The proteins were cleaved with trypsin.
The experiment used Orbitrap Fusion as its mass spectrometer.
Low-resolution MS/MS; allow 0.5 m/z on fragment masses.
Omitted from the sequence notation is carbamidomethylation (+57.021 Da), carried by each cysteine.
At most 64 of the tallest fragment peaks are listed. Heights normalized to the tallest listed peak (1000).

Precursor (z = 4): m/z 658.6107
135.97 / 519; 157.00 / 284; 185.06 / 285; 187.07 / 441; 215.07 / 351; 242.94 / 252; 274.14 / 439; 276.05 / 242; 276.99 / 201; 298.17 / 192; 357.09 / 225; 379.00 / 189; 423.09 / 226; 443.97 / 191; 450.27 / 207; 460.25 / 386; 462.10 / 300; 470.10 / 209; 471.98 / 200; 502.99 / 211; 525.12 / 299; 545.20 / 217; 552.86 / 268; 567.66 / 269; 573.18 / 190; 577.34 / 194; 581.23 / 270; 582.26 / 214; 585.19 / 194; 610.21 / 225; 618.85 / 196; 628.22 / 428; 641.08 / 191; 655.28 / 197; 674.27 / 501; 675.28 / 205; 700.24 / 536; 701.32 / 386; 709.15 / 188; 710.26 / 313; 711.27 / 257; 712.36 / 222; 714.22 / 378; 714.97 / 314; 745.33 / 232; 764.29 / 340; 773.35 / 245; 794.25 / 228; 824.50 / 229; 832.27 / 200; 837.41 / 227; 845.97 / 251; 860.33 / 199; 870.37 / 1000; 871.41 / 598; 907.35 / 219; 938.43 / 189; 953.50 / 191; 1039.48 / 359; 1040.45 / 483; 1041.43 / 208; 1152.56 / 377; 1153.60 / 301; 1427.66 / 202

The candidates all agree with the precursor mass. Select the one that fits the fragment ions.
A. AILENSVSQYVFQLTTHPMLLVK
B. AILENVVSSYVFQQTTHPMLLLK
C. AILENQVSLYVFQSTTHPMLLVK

A = AILENSVSQYVFQLTTHPMLLVK.

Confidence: secure, 99%
Peak labels: 700.24 -> y6, 135.97 -> immonium Y, 628.22 -> b6, 714.22 -> y12++, 1152.56 -> y10, 1039.48 -> y9, 764.29 -> y13++, 710.26 -> b7-NH3, 1153.60 -> y10 isotope, 185.06 -> b2, 157.00 -> a2, 845.97 -> y14++, 837.41 -> y7, 610.21 -> b6-H2O, 1427.66 -> y12, 585.19 -> y5-H2O, 298.17 -> b3, 953.50 -> y16++, 641.08 -> y11++, 938.43 -> y8